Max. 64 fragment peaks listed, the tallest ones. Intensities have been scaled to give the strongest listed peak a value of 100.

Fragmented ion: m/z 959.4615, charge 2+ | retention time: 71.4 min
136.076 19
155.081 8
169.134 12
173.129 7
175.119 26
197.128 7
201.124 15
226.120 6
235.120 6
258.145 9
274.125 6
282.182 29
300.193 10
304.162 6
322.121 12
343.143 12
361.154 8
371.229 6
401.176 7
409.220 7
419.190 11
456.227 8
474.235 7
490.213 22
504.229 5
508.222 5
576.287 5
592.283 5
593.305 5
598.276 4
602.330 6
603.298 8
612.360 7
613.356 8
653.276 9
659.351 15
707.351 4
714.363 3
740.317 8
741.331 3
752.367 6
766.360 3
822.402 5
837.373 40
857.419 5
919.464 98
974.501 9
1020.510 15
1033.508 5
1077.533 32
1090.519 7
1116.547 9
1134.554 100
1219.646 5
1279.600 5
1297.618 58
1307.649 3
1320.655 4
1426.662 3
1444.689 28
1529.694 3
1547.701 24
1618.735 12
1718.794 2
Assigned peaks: 175.119: y_1 +R, 304.162: y_2 +E, 602.330: y_5 +GQI, 659.351: y_6 +G, 919.464: y_8 +PY, 1020.510: y_9 +T, 1077.533: y_10 +G, 1134.554: y_11 +G, 1297.618: y_12 +Y, 1444.689: y_13 +F, 1547.701: y_14 +C, 1618.735: y_15 +A, 201.124: b_2 +LS, 300.193: b_3 +V, 371.229: b_4 +A, 474.235: b_5 +C, 1116.547: y_11-H2O, 1279.600: y_12-H2O, 1529.694: y_14-H2O, 282.182: b_3-H2O, 456.227: b_5-H2O, 603.298: b_6-H2O, 766.360: b_7-H2O, 173.129: a_2, 258.145: int SVA, 274.125: int VAC, 322.121: int ACF, 361.154: int SVAC, 419.190: int GTPY, 136.076: imm(Y)
ID: LSVACFYGGTPYGGQIER
Confidence in the match: 99%
Mods: none
Chemical formula: C86H128N22O26S
Calculated mass: 1916.9091 Da
Share of listed intensity explained: 70%
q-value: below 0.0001
Measured neutral mass: 1916.908 Da
Order taken from the database: L1-S2, P11-Y12, G14-I16

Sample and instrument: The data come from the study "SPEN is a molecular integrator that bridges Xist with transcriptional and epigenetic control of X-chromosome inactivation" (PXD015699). Sample from Mus musculus. Protease: trypsin. Instrument: Q Exactive HF-X, HCD.